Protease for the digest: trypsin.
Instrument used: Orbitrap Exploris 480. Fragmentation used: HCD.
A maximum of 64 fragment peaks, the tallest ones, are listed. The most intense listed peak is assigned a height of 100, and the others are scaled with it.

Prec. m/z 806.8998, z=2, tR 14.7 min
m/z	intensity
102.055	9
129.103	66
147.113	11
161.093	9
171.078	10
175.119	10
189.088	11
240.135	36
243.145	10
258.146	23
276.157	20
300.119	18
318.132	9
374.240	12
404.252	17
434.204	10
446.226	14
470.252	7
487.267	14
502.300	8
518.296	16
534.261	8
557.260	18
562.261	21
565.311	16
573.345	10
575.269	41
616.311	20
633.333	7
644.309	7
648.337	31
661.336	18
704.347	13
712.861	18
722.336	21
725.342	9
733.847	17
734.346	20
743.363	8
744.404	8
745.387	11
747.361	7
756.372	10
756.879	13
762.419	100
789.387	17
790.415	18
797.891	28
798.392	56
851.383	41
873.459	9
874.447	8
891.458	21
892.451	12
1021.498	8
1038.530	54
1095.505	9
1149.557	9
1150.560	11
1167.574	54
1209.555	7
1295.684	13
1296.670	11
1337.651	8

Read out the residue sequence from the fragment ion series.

The precursor is at m/z 806.8998, its charge is 2+, and its neutral mass is 1611.785 Da.

y fragments, read from the C-terminus, starting with one water and one proton (19.018):
y1 147.113: +128.095 = K
y2 276.157: +129.044 = E
y3 404.252: +128.095 = K
y4 518.296: +114.044 = N
y6 762.419: +244.123 = maybe F + P, or L/I + M; order not shown
y7 891.458: +129.039 = E
y8 1038.530: +147.072 = F
y9 1167.574: +129.044 = E
Final y -> MH+: 445.22 = a gap, not read here

b-ion series, N-terminus onward, starting at 1.007 (a proton):
b2 189.088: +188.081 = maybe G + M, or S + T; order not shown
b3 318.132: +129.044 = E
b4 446.226: +128.094 = K
b5 575.269: +129.043 = E
b6 722.336: +147.067 = F
b7 851.383: +129.047 = E
b9 1095.505: +244.122 = maybe F + P, or L/I + M; order not shown
b10 1209.555: +114.050 = N
b11 1337.651: +128.096 = K
MH+ minus water minus the last b ion: 257.13 = maybe A + W, or E + K, or R + T; order not shown

Partial sequence: <188.081>EKEFE<244.122>NKEK.

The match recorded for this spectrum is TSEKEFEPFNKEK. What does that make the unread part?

- TS: calculated 188.080, observed 188.081
- PF: calculated 244.121, observed 244.122
The whole peptide comes to 1611.778 Da, against 1611.785 measured.

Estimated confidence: 0.99
Fragment ions: 102.055 = E immonium | 129.103 = y1-H2O | 147.113 = y1 | 161.093 = a2 | 171.078 = b2-H2O | 189.088 = b2 | 243.145 = int. NK | 258.146 = y2-H2O | 276.157 = y2 | 300.119 = b3-H2O | 318.132 = b3 | 404.252 = y3 | 446.226 = b4 | 487.267 = int. PFNK | 518.296 = y4 | 534.261 = int. EKEF | 557.260 = b5-H2O | 575.269 = b5 | 616.311 = int. PFNKE | 648.337 = y10++ | 704.347 = y11-NH3++ | 712.861 = y11++ | 722.336 = b6 | 733.847 = b12++ | 734.346 = b12++ M+1 | 744.404 = y6-H2O | 745.387 = y6-NH3 | 756.372 = y12++ | 756.879 = y12++ M+1 | 762.419 = y6 | 797.891 = p-H2O++ | 798.392 = p-NH3++ | 851.383 = b7 | 873.459 = y7-H2O | 891.458 = y7 | 1021.498 = y8-NH3 | 1038.530 = y8 | 1095.505 = b9 | 1149.557 = y9-H2O | 1150.560 = y9-H2O M+1 | 1167.574 = y9 | 1209.555 = b10 | 1337.651 = b11